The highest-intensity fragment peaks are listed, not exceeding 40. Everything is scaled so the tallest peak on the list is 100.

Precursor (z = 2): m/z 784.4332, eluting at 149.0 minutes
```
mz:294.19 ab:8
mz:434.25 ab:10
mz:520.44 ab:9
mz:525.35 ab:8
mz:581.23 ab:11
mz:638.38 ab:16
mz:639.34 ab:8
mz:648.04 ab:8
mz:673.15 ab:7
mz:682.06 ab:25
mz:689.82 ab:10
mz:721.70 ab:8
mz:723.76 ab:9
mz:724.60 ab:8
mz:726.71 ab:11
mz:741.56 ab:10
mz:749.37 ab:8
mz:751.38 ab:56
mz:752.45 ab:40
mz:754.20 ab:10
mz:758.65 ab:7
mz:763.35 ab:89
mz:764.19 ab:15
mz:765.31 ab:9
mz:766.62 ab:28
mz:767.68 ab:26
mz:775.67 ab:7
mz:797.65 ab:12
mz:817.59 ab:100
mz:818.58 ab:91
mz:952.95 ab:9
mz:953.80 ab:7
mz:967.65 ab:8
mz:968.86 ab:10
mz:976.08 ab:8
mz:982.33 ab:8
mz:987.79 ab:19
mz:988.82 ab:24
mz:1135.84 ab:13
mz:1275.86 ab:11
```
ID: [Carbamyl]-YQVM[Oxidation]GIPSLLIFK
Probability: 90%
Next best: n/a
Chemical formula: C74H118N16O19S | Theoretical neutral mass: 1566.8480 Da | Precursor mass error: +2.5 ppm | Protein match: Thioredoxin-like protein YdbP (ydbP, P96611) | Residues: 66-78 | Protein's organism: Bacillus subtilis | Order not shown by the fragments: Y1-V3, P7-L9, F12-K13
Peak labels:
```
mz:294.19 ab:8 = y2
mz:434.25 ab:10 = b3
mz:520.44 ab:9 = y4
mz:525.35 ab:8 = none
mz:581.23 ab:11 = b4
mz:638.38 ab:16 = b5
mz:639.34 ab:8 = b5 13C
mz:648.04 ab:8 = none
mz:673.15 ab:7 = none
mz:682.06 ab:25 = none
mz:689.82 ab:10 = none
mz:721.70 ab:8 = none
mz:723.76 ab:9 = none
mz:724.60 ab:8 = none
mz:726.71 ab:11 = none
mz:741.56 ab:10 = none
mz:749.37 ab:8 = none
mz:751.38 ab:56 = b6
mz:752.45 ab:40 = none
mz:754.20 ab:10 = none
mz:758.65 ab:7 = none
mz:763.35 ab:89 = none
mz:764.19 ab:15 = none
mz:765.31 ab:9 = none
mz:766.62 ab:28 = none
mz:767.68 ab:26 = none
mz:775.67 ab:7 = parent-H2O++
mz:797.65 ab:12 = none
mz:817.59 ab:100 = y7
mz:818.58 ab:91 = none
mz:952.95 ab:9 = none
mz:953.80 ab:7 = none
mz:967.65 ab:8 = none
mz:968.86 ab:10 = none
mz:976.08 ab:8 = none
mz:982.33 ab:8 = none
mz:987.79 ab:19 = y9
mz:988.82 ab:24 = none
mz:1135.84 ab:13 = none
mz:1275.86 ab:11 = none
```

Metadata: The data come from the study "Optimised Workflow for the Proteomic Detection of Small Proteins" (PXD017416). Sample species: Bacillus subtilis subsp. subtilis str. 168. The sample: strain: 168 trp+; material: cells; extract: Lys-C digest; method: LTQ Orbitrap Elite, CID. The method of fragmentation was CID. Fragment m/z values are accurate only to about 0.5.